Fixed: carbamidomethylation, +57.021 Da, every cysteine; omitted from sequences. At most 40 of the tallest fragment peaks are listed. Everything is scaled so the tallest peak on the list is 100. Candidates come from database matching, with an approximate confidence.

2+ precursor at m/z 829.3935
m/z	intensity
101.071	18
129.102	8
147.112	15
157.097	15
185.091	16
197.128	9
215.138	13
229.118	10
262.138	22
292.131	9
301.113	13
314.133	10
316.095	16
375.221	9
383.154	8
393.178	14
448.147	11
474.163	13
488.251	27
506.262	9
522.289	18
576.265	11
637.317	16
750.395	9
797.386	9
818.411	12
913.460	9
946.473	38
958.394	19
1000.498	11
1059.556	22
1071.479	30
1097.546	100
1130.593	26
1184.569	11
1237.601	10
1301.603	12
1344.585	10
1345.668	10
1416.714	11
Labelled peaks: {"imm Q": 101.071, "y1-18": 129.102, "y1": 147.112, "b2": 229.118, "y2": 262.138, "internal DQG": 301.113, "y3": 375.221, "internal DQGM[Oxidation]": 448.147, "y4": 522.289, "internal PSYLD": 576.265, "y5": 637.317, "y6": 750.395, "parent-64(2+)": 797.386, "y7": 913.460, "y8": 1000.498, "y9": 1097.546, "y11-64": 1237.601, "y11": 1301.603}
Proposed sequence: IDQGM[Oxidation]PSYLDFLDK
Confidence: 0.99
Modifications: oxidation on M5 | Monoisotopic mass: 1656.7705 Da | Precursor error: +1.2 ppm | Share of listed intensity explained: 47% | Backbone bonds with an ion: 11 of 13 | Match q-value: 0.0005 | From protein: Protein CutA homolog (LOC116297729, A0A6P8I2X6)

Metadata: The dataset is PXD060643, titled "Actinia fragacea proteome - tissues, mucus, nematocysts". The sample is from Actinia fragacea. Recorded for this sample: extract: SDT buffer protein extract, trypsin digest. The protease used was trypsin. Recorded on Q Exactive HF.